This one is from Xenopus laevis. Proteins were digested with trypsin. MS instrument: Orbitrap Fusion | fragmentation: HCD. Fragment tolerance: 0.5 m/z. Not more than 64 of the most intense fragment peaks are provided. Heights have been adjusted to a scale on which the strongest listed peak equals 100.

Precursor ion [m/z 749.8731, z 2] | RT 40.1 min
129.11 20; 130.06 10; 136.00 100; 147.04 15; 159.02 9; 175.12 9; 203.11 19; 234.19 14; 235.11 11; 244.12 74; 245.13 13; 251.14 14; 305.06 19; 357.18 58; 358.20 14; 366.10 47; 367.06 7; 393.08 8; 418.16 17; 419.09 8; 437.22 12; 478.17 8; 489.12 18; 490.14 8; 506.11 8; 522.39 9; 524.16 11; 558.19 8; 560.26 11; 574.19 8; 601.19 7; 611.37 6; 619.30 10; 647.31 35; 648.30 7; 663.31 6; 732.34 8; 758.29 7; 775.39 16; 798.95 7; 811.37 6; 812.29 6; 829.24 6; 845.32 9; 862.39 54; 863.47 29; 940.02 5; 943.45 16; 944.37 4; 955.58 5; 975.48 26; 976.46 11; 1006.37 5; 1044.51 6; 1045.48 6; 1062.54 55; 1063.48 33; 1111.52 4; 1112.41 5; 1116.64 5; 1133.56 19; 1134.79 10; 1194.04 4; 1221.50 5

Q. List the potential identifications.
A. {"SDYASLSQSAALASK": "99%"}

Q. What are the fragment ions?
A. 136.00 -> immonium Y | 1062.54 -> y(11) | 862.39 -> y(9) | 366.10 -> b(3) | 647.31 -> y(7) | 1063.48 -> y(11) isotope | 863.47 -> y(9) isotope | 975.48 -> y(10) | 129.11 -> y(1)-18 | 305.06 -> y(3) | 203.11 -> b(2) | 1133.56 -> y(12) | 489.12 -> y(5) | 418.16 -> y(4) | 775.39 -> y(8) | 147.04 -> y(1) | 234.19 -> y(2) | 437.22 -> b(4) | 524.16 -> b(5) | 560.26 -> y(6) | 976.46 -> y(10) isotope | 619.30 -> b(6)-18 | 845.32 -> y(9)-17 | 175.12 -> a(2) | 506.11 -> b(5)-18 | 490.14 -> y(5) isotope | 367.06 -> b(3) isotope | 758.29 -> y(8)-17 | 648.30 -> y(7) isotope | 1045.48 -> y(11)-17 | 1044.51 -> y(11)-18 | 1116.64 -> y(12)-17

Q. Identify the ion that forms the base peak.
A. That's immonium Y at m/z 136.00, in other words the immonium ion of tyrosine.

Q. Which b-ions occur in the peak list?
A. b2, b3, b4 and b5.

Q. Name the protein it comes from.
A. RNA-binding protein 14 (LOC398498, Q7ZWW0), residues 295 to 309 (other genes whose proteins hold it: 1).